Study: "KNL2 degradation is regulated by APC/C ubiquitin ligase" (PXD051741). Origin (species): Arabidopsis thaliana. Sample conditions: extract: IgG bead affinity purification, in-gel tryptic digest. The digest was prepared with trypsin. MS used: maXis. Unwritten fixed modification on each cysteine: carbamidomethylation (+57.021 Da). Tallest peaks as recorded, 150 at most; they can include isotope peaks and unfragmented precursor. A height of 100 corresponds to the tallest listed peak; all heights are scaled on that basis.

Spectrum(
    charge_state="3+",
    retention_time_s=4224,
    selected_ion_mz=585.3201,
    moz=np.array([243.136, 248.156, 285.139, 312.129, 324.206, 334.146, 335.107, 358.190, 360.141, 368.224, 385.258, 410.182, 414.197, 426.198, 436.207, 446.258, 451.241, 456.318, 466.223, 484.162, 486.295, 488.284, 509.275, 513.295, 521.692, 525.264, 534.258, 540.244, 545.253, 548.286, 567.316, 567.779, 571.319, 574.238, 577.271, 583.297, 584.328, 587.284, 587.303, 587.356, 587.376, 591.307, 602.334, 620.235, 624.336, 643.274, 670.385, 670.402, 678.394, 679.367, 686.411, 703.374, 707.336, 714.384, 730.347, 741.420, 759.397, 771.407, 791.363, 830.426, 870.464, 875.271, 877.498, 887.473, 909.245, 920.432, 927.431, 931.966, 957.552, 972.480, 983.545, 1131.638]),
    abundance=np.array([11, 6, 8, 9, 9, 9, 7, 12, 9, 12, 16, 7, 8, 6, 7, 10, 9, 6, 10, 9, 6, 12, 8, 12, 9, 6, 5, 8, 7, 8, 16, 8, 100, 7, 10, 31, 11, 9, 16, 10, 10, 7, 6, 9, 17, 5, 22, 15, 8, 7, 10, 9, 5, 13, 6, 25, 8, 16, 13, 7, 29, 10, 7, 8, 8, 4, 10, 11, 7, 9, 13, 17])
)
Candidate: AIDPAGVFLEAVGEPIR
Chance of being right: 0.99
Other contenders: nothing close
Elemental formula: C80H128N20O24 | Calculated monoisotopic mass: 1752.9410 Da | Matched intensity: 32% | Backbone bonds with an ion: 9 of 16 | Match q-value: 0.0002 | Stretches of unproven order: A1-P4, A5-G6, G13-E14, P15-R17
Explained peaks: 571.319 y5 | 870.464 y8 | 741.420 y7 | 670.385 y6 | 624.336 b7 | 385.258 y3 | 771.407 b8 | 983.545 y9 | 368.224 y3-NH3 | 679.367 y13++ | 525.264 b6